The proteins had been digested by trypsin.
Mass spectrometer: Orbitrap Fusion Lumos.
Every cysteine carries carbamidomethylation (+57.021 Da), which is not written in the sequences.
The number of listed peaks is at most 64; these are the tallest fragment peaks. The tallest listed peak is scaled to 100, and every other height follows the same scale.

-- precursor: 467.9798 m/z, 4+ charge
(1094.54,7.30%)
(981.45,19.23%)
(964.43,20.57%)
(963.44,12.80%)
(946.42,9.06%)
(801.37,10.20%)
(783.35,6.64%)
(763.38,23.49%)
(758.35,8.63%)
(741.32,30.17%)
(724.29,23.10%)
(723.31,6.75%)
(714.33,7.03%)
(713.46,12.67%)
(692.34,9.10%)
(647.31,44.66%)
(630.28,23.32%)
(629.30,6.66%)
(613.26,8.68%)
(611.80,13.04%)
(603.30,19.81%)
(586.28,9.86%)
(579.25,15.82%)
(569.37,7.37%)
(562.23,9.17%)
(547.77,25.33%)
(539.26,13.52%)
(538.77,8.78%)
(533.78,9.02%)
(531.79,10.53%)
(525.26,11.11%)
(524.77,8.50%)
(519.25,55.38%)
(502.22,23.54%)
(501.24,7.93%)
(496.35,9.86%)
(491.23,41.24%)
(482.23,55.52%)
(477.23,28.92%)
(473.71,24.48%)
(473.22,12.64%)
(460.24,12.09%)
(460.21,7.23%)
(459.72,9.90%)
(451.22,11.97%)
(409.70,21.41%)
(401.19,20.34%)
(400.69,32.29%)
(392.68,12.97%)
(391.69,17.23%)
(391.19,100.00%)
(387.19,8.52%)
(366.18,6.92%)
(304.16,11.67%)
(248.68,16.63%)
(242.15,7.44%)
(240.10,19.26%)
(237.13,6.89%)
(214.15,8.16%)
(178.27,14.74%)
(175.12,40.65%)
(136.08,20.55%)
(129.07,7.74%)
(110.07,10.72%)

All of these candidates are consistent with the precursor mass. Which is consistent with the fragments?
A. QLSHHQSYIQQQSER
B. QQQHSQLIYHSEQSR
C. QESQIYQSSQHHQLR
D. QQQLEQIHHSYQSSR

Option A, QLSHHQSYIQQQSER. b and y ions matched in the spectrum: 14 for A, 2 for B, 3 for C and 1 for D.

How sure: near certain
Annotation: y3 at 391.19, b8-H2O(2+) at 482.23, y4 at 519.25, y5 at 647.31, b8(2+) at 491.23, y1 at 175.12, b7-H2O(2+) at 400.69, b9(2+) at 547.77, y4-NH3 at 502.22, y5-NH3 at 630.28, b7(2+) at 409.70, b8-NH3 at 964.43, immonium Y at 136.08, b7-NH3(2+) at 401.19, b5 at 603.30, b8 at 981.45, b9-NH3(2+) at 539.26, b10(2+) at 611.80, b8-H2O at 963.44, y2 at 304.16, immonium H at 110.07, b7-NH3 at 801.37, b5-NH3 at 586.28, b9-H2O(2+) at 538.77, y6-NH3 at 758.35, a2 at 214.15, y4-H2O at 501.24, b2 at 242.15, b9 at 1094.54, b6-NH3 at 714.33, b6(2+) at 366.18, y5-H2O at 629.30